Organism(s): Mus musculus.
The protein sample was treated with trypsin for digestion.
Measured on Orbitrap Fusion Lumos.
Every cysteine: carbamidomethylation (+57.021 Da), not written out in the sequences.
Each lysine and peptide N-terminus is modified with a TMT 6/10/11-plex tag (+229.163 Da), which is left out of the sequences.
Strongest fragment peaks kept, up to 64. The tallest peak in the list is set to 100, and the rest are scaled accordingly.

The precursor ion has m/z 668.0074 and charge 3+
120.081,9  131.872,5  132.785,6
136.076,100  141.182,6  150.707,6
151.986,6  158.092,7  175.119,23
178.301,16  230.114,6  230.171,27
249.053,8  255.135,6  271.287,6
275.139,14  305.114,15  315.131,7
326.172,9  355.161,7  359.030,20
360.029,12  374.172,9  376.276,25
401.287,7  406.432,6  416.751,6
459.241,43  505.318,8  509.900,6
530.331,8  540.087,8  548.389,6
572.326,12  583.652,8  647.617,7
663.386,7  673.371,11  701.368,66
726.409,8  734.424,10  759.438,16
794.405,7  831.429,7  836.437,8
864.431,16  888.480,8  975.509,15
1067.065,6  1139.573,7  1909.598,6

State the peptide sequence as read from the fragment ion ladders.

At charge 3+, a precursor m/z of 668.0074 gives a neutral mass of 2001.000 Da.

y series, reading in from the C-terminus, initial value water plus a proton (19.018):
y1 175.119: +156.101 = R
y3 401.287: +226.168 = a gap consistent with L/I + L/I
y4 530.331: +129.044 = E
y6 759.438: +229.107 = perhaps Q + T (order unknown)
y7 888.480: +129.042 = E
y8 975.509: +87.029 = S
How far from the last y ion to MH+? 1026.50 = a stretch that the mass alone does not identify

b ladder, starting at 1.007 for a proton, read from the N-terminus:
b2 459.241: +458.234 = perhaps D + N, after taking off the terminal +229.16 (order unknown)
b3 572.326: +113.085 = L/I
b4 701.368: +129.042 = E
b5 864.431: +163.063 = Y

b 864.431 plus y 975.509 differs from the neutral mass plus two protons by 163.07 = Y

These steps get as far as {458.234}LEYYSE{229.107}E{226.168}R, leaving the gaps open. Each L may be isoleucine.

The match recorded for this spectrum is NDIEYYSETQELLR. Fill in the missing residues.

(tmt)-ND accounts for the 458.234 gap (calc. 458.233).
TQ accounts for the 229.107 gap (calc. 229.106).
LL accounts for the 226.168 gap (calc. 226.168).
Peptide mass: 2000.989 Da (calculated).

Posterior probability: 99%
Identified fragments: 136.08 (imm. Y), 158.09 (y_1-NH3), 175.12 (y_1), 230.11 (int TQ), 230.17 (tag ion), 401.29 (y_3), 459.24 (b_2), 530.33 (y_4), 572.33 (b_3), 673.37 (a_4), 701.37 (b_4), 759.44 (y_6), 836.44 (a_5), 864.43 (b_5), 888.48 (y_7), 975.51 (y_8)